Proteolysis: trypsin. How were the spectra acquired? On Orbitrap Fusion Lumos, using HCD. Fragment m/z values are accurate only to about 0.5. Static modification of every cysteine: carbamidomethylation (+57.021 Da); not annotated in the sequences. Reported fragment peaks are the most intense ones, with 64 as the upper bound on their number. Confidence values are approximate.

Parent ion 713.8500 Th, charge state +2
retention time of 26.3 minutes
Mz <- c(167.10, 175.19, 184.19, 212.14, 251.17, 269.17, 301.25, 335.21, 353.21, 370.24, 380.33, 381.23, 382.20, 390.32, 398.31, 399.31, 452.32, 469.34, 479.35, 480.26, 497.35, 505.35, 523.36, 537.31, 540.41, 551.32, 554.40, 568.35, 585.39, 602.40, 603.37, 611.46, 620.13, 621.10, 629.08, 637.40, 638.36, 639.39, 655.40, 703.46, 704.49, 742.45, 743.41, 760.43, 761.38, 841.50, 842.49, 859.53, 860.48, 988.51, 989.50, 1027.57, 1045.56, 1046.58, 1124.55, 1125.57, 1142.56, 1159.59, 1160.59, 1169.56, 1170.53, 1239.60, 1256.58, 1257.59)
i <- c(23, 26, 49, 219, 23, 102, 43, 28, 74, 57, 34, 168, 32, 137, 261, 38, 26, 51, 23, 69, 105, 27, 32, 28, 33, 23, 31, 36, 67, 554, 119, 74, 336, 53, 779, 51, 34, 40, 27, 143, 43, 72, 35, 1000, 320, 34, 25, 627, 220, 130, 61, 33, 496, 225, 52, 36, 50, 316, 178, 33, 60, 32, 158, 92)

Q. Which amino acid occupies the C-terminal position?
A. Arginine (R)

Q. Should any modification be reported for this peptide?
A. No modifications to list.

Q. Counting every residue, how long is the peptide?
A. It contains 14 residues.

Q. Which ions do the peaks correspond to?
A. 175.19 = y1; 251.17 = b3-NH3; 390.32 = y3; 505.35 = y4; 523.36 = y10^2+; 540.41 = a6; 551.32 = b6-NH3; 568.35 = b6; 585.39 = y5-NH3; 602.40 = y5; 603.37 = y5 isotope; 629.08 = y12^2+; 639.39 = a7; 703.46 = y6; 704.49 = y6 isotope; 742.45 = y7-H2O; 760.43 = y7; 761.38 = y7 isotope; 841.50 = y8-H2O; 859.53 = y8; 860.48 = y8 isotope; 988.51 = y9; 989.50 = y9 isotope; 1027.57 = y10-H2O; 1045.56 = y10; 1046.58 = y10 isotope; 1142.56 = y11-NH3; 1159.59 = y11; 1160.59 = y11 isotope; 1239.60 = y12-NH3; 1256.58 = y12; 1257.59 = y12 isotope

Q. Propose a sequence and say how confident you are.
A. GLPNGEVGTPDNTR (prob. 0.99)